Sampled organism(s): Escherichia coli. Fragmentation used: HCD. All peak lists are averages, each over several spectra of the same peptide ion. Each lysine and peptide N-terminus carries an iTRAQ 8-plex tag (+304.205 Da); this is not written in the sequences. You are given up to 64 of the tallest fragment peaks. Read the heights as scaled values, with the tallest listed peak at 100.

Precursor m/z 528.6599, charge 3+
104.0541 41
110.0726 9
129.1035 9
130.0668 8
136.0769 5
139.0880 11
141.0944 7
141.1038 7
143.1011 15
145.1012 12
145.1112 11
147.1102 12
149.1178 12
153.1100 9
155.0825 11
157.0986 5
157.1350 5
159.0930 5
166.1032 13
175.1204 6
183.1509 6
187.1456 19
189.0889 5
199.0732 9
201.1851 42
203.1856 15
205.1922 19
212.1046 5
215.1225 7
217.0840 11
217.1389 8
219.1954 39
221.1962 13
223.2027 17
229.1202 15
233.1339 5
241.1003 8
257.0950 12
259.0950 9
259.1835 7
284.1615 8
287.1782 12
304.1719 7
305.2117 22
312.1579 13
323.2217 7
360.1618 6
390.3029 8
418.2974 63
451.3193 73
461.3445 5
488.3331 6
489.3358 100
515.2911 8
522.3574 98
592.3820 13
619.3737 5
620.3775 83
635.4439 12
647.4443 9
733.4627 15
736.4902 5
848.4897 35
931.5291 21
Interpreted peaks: 451.32: y_1 +K | 522.36: y_2 +A | 635.44: y_3 +L | 736.49: y_4 +T | 418.30: b_1 +L | 489.34: b_2 +A | 620.38: b_3 +M | 733.46: b_4 +L | 848.49: b_5 +D | 931.53: b_6-H2O | 390.30: a_1 | 461.34: a_2 | 592.38: a_3 | 189.09: internal-DT-CO | 199.07: internal-DT-H2O | 217.08: internal-DT | 229.12: internal-LD | 360.16: internal-MLD | 104.05: imm(M) | 305.21: cleaved tag
Putative peptide: LAMLDTLAK (99%)
Calculated monoisotopic mass: 1582.9578 Da
Bonds covered: 8 of 8
Taxon: Escherichia coli
Order taken from the database: none